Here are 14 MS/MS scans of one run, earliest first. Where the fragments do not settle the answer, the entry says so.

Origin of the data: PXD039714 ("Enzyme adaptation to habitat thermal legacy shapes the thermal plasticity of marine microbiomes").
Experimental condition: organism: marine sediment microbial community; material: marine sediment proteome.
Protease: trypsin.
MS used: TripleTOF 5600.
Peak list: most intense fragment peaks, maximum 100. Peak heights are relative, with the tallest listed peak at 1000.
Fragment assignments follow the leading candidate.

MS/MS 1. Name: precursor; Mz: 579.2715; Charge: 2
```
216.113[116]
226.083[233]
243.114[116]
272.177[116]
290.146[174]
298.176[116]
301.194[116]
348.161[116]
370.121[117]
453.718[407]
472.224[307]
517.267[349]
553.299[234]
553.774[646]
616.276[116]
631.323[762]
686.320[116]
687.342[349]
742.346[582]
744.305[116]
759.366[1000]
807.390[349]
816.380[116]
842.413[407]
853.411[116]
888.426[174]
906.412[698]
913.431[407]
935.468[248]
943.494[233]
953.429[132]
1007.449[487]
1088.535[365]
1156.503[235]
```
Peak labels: none made
Shortlist: no reliable match

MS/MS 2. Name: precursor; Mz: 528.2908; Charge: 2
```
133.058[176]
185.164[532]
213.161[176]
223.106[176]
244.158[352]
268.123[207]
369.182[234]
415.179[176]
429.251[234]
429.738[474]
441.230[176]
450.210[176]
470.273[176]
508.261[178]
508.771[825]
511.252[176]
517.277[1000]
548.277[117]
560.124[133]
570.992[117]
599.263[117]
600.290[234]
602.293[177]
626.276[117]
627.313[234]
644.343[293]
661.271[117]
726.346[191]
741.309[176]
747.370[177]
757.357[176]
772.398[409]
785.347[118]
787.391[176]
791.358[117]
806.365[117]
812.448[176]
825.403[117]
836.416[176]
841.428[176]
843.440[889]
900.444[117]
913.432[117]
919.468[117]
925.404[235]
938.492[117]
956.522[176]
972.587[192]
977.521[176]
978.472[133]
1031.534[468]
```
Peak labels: a2 (185.164), b2 (213.161), y4 (429.251), y6-NH3 (627.313), y6 (644.343), y7 (772.398), y8 (843.440), y9 (956.522)
Shortlist:
1. VLAQQSNAPK: leaning, 65%
2. anything else: doubtful, 35%

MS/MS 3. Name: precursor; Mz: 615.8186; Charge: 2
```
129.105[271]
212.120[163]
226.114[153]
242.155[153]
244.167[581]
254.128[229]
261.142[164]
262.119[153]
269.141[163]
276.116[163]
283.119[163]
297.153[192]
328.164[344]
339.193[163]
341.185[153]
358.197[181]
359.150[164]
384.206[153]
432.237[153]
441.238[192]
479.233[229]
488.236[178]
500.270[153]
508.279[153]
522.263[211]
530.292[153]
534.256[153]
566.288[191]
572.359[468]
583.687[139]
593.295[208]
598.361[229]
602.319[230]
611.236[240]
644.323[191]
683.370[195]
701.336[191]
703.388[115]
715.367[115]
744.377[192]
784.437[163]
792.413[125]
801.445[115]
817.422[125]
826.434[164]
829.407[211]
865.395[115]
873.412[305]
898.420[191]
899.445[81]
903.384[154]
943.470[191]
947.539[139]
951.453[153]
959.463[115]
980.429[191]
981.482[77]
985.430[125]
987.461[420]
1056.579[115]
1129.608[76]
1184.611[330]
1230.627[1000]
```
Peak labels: y2 (244.167), b2-NH3 (254.128), y3-NH3 (341.185), y4-H2O (441.238), y5 (530.292), b10-NH3++ (534.256), b5 (644.323), b6 (701.336), b8 (873.412), y9-NH3 (943.470), a9 (959.463), b9 (987.461), precursor (1230.627)
Shortlist:
1. NRELMGATNPK: doubtful, 35%
2. anything else: leaning, 65%

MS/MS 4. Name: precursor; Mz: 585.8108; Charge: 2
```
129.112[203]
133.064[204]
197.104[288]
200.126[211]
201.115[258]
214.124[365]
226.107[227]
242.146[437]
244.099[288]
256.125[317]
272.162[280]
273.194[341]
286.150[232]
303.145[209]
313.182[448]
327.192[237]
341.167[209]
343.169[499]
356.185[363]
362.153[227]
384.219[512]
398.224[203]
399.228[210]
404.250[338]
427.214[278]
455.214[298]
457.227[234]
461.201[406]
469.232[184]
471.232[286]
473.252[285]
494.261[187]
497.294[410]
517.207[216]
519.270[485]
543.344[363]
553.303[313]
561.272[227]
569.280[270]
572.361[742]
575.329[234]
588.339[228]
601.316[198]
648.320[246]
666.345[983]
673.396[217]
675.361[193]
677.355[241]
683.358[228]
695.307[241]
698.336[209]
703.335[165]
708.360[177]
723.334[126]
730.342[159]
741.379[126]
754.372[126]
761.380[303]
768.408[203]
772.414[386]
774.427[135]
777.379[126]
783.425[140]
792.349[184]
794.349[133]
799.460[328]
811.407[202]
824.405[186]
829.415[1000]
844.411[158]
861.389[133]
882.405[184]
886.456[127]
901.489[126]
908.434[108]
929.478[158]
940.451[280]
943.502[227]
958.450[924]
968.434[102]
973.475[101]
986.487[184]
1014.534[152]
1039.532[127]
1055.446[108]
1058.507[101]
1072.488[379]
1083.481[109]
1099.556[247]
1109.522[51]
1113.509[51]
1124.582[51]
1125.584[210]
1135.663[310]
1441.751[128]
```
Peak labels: none made
Shortlist: unknown

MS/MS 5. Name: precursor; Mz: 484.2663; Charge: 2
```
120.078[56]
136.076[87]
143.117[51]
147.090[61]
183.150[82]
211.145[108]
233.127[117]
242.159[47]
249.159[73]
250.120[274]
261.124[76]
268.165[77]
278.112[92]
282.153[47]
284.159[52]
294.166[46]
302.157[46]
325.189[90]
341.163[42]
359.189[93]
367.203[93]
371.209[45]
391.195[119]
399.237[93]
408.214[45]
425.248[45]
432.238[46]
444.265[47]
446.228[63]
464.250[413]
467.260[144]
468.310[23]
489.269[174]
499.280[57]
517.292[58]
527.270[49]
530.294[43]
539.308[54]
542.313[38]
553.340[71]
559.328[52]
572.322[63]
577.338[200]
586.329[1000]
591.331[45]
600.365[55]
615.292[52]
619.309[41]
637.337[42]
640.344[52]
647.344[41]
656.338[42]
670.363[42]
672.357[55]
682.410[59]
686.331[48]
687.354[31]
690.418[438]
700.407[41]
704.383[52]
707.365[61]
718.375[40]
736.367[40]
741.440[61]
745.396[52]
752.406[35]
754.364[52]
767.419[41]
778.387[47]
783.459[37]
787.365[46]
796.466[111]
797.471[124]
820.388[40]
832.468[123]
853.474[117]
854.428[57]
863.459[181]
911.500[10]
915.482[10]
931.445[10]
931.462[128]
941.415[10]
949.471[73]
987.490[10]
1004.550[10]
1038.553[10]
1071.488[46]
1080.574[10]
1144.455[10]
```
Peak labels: imm. Y (136.076), a2 (250.120), b2 (278.112), y3 (367.203), b3 (391.195), y4 (464.250), y5 (577.338), y6 (690.418), y7 (853.474)
Shortlist:
1. NYLLPYGK: tentative, 55%
2. anything else: tentative, 45%

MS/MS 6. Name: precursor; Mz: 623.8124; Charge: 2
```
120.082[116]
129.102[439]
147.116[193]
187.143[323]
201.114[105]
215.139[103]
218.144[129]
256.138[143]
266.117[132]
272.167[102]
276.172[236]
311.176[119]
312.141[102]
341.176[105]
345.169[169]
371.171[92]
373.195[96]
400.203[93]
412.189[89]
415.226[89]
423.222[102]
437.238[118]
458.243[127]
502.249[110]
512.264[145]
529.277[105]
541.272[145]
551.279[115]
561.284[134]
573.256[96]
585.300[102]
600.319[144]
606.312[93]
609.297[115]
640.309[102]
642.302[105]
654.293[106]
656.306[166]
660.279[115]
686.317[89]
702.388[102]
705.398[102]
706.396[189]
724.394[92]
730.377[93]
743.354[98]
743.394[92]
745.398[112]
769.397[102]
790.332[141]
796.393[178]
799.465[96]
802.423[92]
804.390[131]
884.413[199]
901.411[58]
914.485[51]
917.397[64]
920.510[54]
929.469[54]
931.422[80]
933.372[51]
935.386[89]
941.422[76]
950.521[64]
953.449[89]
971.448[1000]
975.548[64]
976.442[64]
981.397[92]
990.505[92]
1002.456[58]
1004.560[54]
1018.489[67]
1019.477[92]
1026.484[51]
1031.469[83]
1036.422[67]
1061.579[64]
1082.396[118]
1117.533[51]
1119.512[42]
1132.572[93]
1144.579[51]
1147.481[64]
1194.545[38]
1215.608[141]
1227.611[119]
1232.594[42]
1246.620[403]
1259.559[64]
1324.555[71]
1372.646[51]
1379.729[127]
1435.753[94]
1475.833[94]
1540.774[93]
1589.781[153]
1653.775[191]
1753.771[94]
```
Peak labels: imm. F (120.082), y1-H2O (129.102), y1 (147.116), b2 (276.172), y4 (512.264), y10-H2O++ (541.272), y6 (656.306), y7 (769.397), b8-H2O (804.390), y8 (884.413), b9 (953.449), y9 (971.448), precursor (1246.620)
Shortlist:
1. FKSDISGSMFK: fairly confident, 90%

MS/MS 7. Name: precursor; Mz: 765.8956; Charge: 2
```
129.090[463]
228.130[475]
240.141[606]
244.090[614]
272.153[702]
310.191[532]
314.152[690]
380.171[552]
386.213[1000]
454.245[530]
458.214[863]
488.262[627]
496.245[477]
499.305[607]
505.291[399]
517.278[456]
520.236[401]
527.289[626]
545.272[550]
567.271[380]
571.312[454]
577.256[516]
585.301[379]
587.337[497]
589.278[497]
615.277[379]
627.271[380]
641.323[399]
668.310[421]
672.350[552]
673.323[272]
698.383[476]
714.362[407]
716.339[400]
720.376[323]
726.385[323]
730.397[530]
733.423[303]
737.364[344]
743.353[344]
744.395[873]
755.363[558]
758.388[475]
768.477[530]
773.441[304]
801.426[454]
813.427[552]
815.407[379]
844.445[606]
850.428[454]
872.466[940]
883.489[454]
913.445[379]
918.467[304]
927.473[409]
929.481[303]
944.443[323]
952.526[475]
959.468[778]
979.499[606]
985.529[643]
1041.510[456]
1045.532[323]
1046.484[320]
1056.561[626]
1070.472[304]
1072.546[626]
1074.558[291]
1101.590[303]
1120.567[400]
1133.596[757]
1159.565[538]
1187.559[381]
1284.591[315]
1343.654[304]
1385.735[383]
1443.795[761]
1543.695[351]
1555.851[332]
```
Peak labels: none made
Shortlist: unknown

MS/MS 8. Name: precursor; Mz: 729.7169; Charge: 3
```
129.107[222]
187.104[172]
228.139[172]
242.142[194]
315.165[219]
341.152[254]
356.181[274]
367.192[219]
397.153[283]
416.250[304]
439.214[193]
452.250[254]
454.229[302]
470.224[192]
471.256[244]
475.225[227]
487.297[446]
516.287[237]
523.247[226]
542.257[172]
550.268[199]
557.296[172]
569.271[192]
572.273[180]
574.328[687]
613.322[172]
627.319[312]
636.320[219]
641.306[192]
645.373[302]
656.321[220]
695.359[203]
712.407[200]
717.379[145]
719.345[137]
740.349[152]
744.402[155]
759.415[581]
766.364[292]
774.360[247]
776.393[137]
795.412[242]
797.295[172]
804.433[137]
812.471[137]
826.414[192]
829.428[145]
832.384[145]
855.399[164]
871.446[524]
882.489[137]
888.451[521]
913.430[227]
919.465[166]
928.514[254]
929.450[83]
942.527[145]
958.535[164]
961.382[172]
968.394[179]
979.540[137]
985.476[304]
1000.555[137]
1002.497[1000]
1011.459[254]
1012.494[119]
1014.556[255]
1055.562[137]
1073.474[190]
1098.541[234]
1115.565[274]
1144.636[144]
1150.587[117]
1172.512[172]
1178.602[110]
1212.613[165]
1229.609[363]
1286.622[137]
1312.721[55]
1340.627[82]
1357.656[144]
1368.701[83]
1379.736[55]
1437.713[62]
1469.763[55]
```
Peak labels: internal-ISN (315.165), y5 (487.297), y6-NH3 (557.296), y6 (574.328), y7 (645.373), b7 (717.379), y8 (759.415), y9 (888.451), b9 (958.535), y10-NH3 (985.476), y10 (1002.497), y11-NH3 (1098.541), y11 (1115.565), y12-NH3 (1212.613), y12 (1229.609), y13 (1357.656)
Shortlist:
1. LTSTISNLQNINENASAALGR: confident, 99%

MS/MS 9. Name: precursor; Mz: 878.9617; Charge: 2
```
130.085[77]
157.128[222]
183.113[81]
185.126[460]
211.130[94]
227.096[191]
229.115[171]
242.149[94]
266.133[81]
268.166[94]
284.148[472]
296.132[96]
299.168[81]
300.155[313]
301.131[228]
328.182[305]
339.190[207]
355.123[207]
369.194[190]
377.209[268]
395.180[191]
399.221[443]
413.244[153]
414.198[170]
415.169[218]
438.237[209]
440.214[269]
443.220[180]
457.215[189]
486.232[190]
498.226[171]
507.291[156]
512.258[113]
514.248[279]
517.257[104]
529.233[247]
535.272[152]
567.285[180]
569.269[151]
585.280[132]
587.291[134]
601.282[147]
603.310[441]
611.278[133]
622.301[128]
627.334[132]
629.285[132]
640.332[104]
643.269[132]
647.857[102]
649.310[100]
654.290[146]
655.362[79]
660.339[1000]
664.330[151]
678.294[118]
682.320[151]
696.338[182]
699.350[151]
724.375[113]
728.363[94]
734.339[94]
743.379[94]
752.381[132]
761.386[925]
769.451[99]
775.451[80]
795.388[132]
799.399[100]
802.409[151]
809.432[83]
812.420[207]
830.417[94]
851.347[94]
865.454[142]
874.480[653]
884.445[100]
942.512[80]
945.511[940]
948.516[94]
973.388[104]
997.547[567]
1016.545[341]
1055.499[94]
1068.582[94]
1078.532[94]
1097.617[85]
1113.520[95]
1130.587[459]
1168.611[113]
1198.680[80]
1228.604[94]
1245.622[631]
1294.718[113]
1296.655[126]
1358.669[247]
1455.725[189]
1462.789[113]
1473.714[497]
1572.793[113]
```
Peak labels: y1-NH3 (130.085), b2 (185.126), b4 (399.221), internal-LDNA (414.198), y5 (603.310), b6 (627.334), y6 (660.339), y14-H2O++ (728.363), y7-H2O (743.379), y7 (761.386), b8-NH3 (795.388), b8 (812.420), b9-H2O (865.454), y8 (874.480), y9 (945.511), y10 (1016.545), y11 (1130.587), y12-NH3 (1228.604), y12 (1245.622), y14-H2O (1455.725), y14 (1473.714), y15 (1572.793)
Shortlist:
1. ALVDLDNAALTGPEMVK: confident, 99%

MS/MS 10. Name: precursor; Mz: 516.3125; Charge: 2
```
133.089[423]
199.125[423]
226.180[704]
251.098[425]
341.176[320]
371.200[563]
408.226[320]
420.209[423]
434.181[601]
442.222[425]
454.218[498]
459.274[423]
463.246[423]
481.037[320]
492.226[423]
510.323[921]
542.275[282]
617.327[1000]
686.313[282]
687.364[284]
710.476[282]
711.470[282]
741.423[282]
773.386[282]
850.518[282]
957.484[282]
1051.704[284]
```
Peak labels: none made
Shortlist: unknown

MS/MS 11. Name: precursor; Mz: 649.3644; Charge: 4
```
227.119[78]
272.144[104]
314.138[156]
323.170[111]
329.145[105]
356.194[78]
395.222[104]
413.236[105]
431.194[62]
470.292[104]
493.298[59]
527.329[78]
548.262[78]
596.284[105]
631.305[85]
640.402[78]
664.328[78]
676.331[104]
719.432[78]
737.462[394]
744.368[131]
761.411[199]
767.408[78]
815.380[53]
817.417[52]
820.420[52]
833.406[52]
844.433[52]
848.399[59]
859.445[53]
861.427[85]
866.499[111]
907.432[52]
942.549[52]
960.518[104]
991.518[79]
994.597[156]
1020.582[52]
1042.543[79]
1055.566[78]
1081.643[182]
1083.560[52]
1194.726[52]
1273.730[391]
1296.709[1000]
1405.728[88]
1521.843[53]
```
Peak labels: y5 (527.329), y6 (640.402), y7 (737.462), b7-H2O (744.368), b8 (861.427), y8 (866.499), b9 (960.518), y9 (994.597), b10-H2O (1055.566), y10 (1081.643), y11 (1194.726), y14 (1521.843)
Shortlist:
1. LATPTDYVVLPETISKEPLGPVVR: fairly confident, 90%

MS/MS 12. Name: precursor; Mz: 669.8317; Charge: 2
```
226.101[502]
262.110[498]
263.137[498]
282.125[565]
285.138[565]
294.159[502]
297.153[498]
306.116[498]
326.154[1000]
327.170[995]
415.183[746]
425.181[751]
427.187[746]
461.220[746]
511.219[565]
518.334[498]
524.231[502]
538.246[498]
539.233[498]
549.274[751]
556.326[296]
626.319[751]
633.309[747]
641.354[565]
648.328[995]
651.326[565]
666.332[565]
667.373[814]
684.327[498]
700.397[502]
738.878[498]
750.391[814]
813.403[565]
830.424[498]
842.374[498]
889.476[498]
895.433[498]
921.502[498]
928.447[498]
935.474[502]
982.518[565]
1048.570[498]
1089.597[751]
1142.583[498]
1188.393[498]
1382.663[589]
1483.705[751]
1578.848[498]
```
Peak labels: none made
Shortlist: no peptide assigned

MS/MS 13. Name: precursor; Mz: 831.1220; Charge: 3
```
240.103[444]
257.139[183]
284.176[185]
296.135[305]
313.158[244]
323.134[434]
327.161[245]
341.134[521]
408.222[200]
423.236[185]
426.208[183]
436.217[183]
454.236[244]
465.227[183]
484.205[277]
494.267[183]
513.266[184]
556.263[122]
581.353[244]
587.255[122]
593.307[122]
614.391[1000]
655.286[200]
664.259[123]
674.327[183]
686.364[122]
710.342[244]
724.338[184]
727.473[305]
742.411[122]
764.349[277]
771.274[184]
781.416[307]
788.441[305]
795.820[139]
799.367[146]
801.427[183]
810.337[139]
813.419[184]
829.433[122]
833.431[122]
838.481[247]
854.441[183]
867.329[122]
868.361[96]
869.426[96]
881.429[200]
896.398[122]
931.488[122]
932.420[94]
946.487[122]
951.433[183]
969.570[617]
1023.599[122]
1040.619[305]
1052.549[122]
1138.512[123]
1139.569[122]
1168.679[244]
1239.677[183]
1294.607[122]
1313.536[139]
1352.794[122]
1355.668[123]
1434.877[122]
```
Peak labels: b3-H2O (323.134), b4-H2O (436.217), b4 (454.236), y6 (614.391), b6 (710.342), y7 (727.473), b7-NH3 (764.349), y9 (969.570), y10-NH3 (1023.599), y10 (1040.619), b11 (1139.569), y11 (1168.679), y13 (1352.794)
Shortlist:
1. (pyro)-QQTLQQASTAVLAQANQLPSAVLK: fairly confident, 90%

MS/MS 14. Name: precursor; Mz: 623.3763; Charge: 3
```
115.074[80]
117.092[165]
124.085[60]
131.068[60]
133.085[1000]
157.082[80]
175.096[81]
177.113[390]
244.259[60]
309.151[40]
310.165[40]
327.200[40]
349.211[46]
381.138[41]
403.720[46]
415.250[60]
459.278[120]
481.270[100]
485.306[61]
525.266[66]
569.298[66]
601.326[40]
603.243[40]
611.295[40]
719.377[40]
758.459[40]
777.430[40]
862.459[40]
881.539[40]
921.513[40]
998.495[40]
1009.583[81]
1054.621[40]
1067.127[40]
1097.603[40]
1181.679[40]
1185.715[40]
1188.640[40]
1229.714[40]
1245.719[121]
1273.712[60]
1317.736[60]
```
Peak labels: none made
Shortlist: unknown